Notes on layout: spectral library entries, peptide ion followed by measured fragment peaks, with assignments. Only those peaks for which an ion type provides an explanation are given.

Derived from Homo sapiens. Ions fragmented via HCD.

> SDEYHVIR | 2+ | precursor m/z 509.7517
110.072|24.1 = imm H
136.076|14.6 = imm Y
158.092|5.3 = y1-NH3
175.072|22.4 = a2
175.119|49.7 = y1
185.056|5.3 = b2-H2O
185.165|4.7 = internal VI-CO
203.066|54.0 = b2
209.140|9.8 = internal HV-CO
213.160|3.1 = internal VI
217.082|3.1 = internal DE-CO
237.135|14.7 = internal HV
245.077|8.8 = internal DE
262.669|44.7 = y4++
271.176|4.9 = y2-NH3
273.135|3.7 = internal YH-CO
288.203|43.5 = y2
301.130|16.6 = internal YH
304.114|2.9 = a3
314.098|7.0 = b3-H2O
332.109|26.0 = b3
344.201|13.6 = y5++
350.220|2.7 = internal HVI
370.245|3.4 = y3-NH3
387.271|74.6 = y3
399.717|21.1 = y6-H2O++
408.722|3.0 = y6++
412.162|13.1 = internal EYH-H2O
430.173|6.4 = internal EYH
466.236|6.8 = y7++
500.745|2.5 = precursor-H2O++
507.304|7.3 = y4-NH3
524.331|100.0 = y4
529.242|3.4 = internal EYHV
604.236|7.6 = a5
614.222|2.6 = b5-H2O
632.231|8.0 = b5
670.367|2.6 = y5-NH3
687.394|49.2 = y5
731.299|4.8 = b6
798.428|4.8 = y6-H2O
816.437|19.8 = y6
931.464|4.3 = y7
Conf.: 99%